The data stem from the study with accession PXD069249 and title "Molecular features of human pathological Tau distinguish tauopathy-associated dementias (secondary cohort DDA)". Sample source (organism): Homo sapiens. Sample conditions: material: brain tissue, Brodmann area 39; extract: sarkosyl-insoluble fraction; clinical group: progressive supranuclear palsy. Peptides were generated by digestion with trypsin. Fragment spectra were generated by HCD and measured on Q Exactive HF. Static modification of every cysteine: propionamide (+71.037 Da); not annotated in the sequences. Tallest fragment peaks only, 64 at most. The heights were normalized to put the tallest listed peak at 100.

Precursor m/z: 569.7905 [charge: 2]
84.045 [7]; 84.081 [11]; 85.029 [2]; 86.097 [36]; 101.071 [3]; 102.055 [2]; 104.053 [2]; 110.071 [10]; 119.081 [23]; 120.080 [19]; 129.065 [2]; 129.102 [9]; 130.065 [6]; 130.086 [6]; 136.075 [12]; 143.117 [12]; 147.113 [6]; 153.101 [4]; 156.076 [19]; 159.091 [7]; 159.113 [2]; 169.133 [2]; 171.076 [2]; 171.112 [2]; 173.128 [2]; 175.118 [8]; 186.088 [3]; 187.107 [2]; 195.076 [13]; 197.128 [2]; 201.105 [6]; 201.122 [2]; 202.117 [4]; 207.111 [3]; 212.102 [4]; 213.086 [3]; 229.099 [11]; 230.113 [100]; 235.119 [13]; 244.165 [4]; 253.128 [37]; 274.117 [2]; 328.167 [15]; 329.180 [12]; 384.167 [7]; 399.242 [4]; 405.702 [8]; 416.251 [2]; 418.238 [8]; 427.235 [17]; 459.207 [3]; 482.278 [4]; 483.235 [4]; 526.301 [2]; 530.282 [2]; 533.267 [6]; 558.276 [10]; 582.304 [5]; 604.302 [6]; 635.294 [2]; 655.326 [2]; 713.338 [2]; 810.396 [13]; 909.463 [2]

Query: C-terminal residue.
Histidine, H.

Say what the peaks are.
y1 = 156.076, y2 = 253.128, y3 = 384.167, y4 = 483.235, y5 = 582.304, y6 = 713.338, y7 = 810.396, y7²⁺ = 405.702, y8 = 909.463, b2 = 230.113, b3 = 329.180, y2-H2O = 235.119, b2-H2O = 212.102, b2-NH3 = 213.086, a2 = 202.117, VP-CO internal = 169.133, VP internal = 197.128, PM-CO internal = 201.105, PM internal = 229.099, VPM internal = 328.167, VPMV internal = 427.235, PMVVM internal = 558.276, PMVVMP internal = 655.326, imm. Q-NH3 = 84.045, imm. Q = 101.071, imm. M = 104.053, imm. H = 110.071

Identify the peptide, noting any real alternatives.
TQVPMVVMPH - 99%

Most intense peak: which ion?
It is b2 at m/z 230.113: the first 2 residues (TQ), charge 1+.

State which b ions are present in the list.
b2 and b3.

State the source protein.
Acylamino-acid-releasing enzyme (APEH, P13798), residues 498 to 507.

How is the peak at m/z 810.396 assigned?
m/z 810.396 is identified as y7, representing the last 7 residues (PMVVMPH), charge 1+.